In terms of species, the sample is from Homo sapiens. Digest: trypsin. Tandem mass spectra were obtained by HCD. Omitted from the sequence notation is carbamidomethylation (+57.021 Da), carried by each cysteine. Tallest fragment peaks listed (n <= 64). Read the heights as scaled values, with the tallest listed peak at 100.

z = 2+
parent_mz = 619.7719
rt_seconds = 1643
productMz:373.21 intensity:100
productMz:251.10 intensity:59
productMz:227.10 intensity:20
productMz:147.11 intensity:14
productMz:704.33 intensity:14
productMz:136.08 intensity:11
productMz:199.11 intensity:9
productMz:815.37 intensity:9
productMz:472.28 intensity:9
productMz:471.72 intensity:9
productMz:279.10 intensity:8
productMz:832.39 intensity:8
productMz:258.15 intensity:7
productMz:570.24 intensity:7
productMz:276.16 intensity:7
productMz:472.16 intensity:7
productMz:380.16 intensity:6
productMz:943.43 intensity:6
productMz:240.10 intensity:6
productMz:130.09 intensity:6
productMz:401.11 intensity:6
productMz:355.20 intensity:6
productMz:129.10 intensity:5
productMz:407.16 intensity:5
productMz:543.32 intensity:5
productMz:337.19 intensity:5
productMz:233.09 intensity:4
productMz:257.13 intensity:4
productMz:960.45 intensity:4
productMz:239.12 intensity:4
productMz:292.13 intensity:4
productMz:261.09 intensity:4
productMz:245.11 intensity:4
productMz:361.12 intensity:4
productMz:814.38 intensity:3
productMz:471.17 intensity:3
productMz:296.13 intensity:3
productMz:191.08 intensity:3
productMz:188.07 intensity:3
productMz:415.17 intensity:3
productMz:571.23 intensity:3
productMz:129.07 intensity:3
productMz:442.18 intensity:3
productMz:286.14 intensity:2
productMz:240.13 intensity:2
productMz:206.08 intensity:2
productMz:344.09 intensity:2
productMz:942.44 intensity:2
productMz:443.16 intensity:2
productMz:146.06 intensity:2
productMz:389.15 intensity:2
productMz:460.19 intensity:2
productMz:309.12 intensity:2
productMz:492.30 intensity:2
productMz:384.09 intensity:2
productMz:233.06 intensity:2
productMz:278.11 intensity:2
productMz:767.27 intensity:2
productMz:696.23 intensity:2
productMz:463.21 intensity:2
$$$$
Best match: DYQQ(+0.98)CAVPEK
Confidence: confident, 99%
Monoisotopic mass: 1237.5285 Da
Explained intensity: 75%
Backbone bonds with an ion: 7 of 9
Protein match: AMSH-like protease (STAMBPL1, Q96FJ0)
Position in protein: 94-103
Species: Homo sapiens
Order not fixed by the main ion series: D1-Y2, Q4-C5
Peak identities:
  147.11 y1
  276.16 y2
  373.21 y3
  472.28 y4
  543.32 y5
  832.39 y7
  960.45 y8
  279.10 b2
  407.16 b3
  696.23 b5
  767.27 b6
  129.10 y1-H2O
  130.09 y1-NH3
  258.15 y2-H2O
  355.20 y3-H2O
  814.38 y7-H2O
  815.37 y7-NH3
  942.44 y8-H2O
  943.43 y8-NH3
  471.72 y8-H2O^2
  261.09 b2-H2O
  389.15 b3-H2O
  251.10 a2
  199.11 int. PE-CO
  227.10 int. PE
  292.13 int. YQ
  361.12 int. Q(+0.98)CA
  460.19 int. Q(+0.98)CAV
  136.08 Y immonium